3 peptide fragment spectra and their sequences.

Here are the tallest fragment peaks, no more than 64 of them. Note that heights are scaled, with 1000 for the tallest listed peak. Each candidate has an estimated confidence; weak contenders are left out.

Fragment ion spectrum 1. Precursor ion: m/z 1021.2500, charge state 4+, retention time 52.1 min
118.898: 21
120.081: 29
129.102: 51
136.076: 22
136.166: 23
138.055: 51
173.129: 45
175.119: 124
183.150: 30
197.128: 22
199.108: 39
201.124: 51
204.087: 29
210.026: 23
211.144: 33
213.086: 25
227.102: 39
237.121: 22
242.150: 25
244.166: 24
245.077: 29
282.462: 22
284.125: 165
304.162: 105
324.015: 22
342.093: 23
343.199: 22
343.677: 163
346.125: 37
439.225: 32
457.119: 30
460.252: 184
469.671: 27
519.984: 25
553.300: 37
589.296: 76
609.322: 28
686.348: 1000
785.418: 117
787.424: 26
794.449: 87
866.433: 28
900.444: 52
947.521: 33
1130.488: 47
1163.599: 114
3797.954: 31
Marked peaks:
173.129	a2
175.119	y1
183.150	int(PL-CO)
197.128	int(VP)
199.108	int(PE-CO)
201.124	b2
211.144	int(PL)
227.102	int(PE)
242.150	int(LQ)
244.166	a3
245.077	int(ED)
284.125	int(PEG)
304.162	y2
343.199	b4
343.677	y6++
346.125	int(TED)
460.252	y4
553.300	b6-NH3
589.296	y5
686.348	y6
785.418	y7
794.449	b8-NH3
900.444	y8
1130.488	y10
Interpretation: SLAANLQLLTQGQSEQKPLILTEDDDEDDDVPEGVER at M+1 (0.90)
Modified residues: none
Intensity explained: 78%
From protein: Tubulin-specific chaperone D (TBCD, Q9BTW9)
Precursor neutral mass: 4080.971 Da (M+1 peak)

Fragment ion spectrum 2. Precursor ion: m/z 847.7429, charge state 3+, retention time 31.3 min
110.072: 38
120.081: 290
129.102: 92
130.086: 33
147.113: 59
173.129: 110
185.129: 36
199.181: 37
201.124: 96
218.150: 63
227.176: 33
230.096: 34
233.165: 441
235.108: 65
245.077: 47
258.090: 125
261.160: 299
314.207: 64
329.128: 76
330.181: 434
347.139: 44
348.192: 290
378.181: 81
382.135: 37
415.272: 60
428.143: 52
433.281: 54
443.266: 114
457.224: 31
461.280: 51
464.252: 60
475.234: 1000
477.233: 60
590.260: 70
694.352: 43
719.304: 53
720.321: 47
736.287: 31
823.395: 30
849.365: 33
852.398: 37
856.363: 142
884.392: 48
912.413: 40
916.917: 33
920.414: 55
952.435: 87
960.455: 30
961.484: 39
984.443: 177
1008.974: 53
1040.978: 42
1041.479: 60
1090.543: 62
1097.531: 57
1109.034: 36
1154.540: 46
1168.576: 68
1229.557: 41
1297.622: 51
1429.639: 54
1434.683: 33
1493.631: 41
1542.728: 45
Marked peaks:
110.072	imm(H)
120.081	imm(F)
129.102	y1-H2O
130.086	y1-NH3
147.113	y1
185.129	int(IA)
199.181	int(II-CO)
201.124	y2-NH3
218.150	y2
227.176	int(II)
230.096	int(PC(cam)-CO)
233.165	a2
235.108	int(FS)
245.077	int(ED)
258.090	int(PC(cam))
261.160	b2
314.207	int(SII)
329.128	int(PC(cam)A)
330.181	b3-H2O
348.192	b3
378.181	y3
382.135	int(HED)
433.281	a4
443.266	b4-H2O
457.224	y4-H2O
461.280	b4
475.234	y4
590.260	y5
719.304	y6
852.398	y15-CH4SO++
856.363	y7
884.392	y15++
1008.974	y18-CH4SO++
1040.978	y18++
1041.479	y18++ M+1
1168.576	y10
1297.622	y11
1434.683	y12
Interpretation: IFSIIAEGEM(ox)HEAIKHEDPC(cam)AK (0.99)
Modified residues: oxidation on M10 and carbamidomethylation on C20
Intensity explained: 77%
From protein: Importin-5 (IPO5, O00410)
Precursor neutral mass: 2540.207 Da

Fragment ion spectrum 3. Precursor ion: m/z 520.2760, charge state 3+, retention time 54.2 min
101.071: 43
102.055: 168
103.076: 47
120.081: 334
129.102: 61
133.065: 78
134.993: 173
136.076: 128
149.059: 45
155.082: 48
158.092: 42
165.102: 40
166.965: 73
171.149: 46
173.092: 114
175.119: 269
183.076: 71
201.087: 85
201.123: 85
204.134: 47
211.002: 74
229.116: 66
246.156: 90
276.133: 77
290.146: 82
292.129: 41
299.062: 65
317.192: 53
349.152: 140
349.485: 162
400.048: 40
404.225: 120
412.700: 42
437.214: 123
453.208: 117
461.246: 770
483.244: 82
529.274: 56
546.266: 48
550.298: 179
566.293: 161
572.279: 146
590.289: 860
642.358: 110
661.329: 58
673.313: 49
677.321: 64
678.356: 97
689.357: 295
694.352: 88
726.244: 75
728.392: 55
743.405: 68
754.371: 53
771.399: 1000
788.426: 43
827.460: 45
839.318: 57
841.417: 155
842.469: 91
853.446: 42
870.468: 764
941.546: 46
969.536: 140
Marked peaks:
102.055	imm(E)
158.092	y1-NH3
175.119	y1
246.156	y2
317.192	y3
404.225	y4
461.246	y5
529.274	b4
572.279	y6-H2O
590.289	y6
642.358	b5
689.357	y7
743.405	a6
754.371	b6-NH3
771.399	b6
788.426	y8
842.469	a7
853.446	b7-NH3
870.468	b7
941.546	a8
969.536	b8
Interpretation: (carb)-TIRDLEVVEGSAAR (0.99)
Modified residues: carbamylation on the N-terminus
Intensity explained: 58%
From protein: Myosin light chain kinase, smooth muscle (MYLK, Q15746)
Precursor neutral mass: 1557.806 Da

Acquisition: The sample was obtained from Homo sapiens. Digestion enzyme: trypsin. Fragmentation technique: HCD.